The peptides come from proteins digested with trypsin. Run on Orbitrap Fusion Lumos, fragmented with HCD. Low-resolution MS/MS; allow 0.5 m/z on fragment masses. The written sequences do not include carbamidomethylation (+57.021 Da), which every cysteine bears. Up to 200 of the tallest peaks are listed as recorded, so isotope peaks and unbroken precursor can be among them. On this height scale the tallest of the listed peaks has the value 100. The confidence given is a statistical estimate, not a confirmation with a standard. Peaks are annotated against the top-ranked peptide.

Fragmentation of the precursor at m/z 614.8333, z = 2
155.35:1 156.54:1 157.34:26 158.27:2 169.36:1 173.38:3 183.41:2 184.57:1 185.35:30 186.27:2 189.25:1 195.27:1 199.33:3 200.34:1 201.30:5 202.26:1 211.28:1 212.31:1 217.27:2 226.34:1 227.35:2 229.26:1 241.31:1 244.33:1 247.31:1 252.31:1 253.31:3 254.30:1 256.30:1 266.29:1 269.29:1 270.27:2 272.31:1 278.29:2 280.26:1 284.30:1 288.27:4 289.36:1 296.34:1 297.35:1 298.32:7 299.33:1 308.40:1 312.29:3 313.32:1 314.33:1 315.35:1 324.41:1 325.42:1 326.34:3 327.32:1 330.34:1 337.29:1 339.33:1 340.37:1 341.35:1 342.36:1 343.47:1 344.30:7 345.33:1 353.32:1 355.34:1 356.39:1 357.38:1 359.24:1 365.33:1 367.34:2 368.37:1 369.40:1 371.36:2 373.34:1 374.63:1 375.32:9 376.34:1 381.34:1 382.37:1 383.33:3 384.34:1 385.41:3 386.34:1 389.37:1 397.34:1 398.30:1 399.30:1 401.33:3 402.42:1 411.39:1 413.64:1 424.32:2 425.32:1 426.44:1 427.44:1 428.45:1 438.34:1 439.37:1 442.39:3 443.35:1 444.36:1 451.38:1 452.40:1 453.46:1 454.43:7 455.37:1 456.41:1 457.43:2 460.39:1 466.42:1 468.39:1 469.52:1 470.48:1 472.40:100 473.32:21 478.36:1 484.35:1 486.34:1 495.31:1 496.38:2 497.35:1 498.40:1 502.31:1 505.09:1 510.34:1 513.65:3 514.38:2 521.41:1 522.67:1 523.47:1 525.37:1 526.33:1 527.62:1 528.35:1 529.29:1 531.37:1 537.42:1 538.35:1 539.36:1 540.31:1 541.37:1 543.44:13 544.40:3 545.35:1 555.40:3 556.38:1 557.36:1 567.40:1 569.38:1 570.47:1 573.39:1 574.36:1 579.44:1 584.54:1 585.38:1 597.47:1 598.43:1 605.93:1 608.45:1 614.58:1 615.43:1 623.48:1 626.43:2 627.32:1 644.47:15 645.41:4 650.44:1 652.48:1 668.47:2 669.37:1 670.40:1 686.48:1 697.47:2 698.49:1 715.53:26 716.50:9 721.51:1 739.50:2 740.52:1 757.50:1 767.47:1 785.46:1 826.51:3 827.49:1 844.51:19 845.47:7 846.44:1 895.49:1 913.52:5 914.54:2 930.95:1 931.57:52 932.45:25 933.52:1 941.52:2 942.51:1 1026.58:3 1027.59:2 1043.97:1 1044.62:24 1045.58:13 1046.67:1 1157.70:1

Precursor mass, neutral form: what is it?
1227.652 Da; that is (m/z − 1.00728) times 2.

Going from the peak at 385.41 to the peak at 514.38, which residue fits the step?
Difference 128.97, in line with glutamate (E) (residue mass 129.04).

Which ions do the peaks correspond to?
375.32 y(3)+ +PMK
472.40 y(4)+ +P
543.44 y(5)+ +A
644.47 y(6)+ +T
715.53 y(7)+ +A
844.51 y(8)+ +E
931.57 y(9)+ +S
1044.62 y(10)+ +L
185.35 b(2)+ +AL
298.32 b(3)+ +L
385.41 b(4)+ +S
514.38 b(5)+ +E
454.43 y(4)-H2O+
697.47 y(7)-H2O+
826.51 y(8)-H2O+
913.52 y(9)-H2O+
1026.58 y(10)-H2O+
367.34 b(4)-H2O+
496.38 b(5)-H2O+
157.34 a(2)+
368.37 b(4)-H2O+ isotope
376.34 y(3)+ isotope
386.34 b(4)+ isotope
455.37 y(4)-H2O+ isotope
473.32 y(4)+ isotope
497.35 b(5)-H2O+ isotope
544.40 y(5)+ isotope
645.41 y(6)+ isotope
698.49 y(7)-H2O+ isotope
716.50 y(7)+ isotope
827.49 y(8)-H2O+ isotope
845.47 y(8)+ isotope
932.45 y(9)+ isotope
1027.59 y(10)-H2O+ isotope
1045.58 y(10)+ isotope

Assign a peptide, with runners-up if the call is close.
ALLSEATAPPMK
Confidence: almost certain, 99%

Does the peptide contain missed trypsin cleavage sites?
None.

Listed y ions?
y3, y4, y5, y6, y7, y8, y9 and y10.

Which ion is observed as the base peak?
m/z: 472.40 | Ion: y(4)+ | Description: the last 4 residues (PPMK), charge 1+

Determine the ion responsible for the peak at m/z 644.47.
At m/z 644.47 the ion is y(6)+, which denotes the last 6 residues (TAPPMK), charge 1+.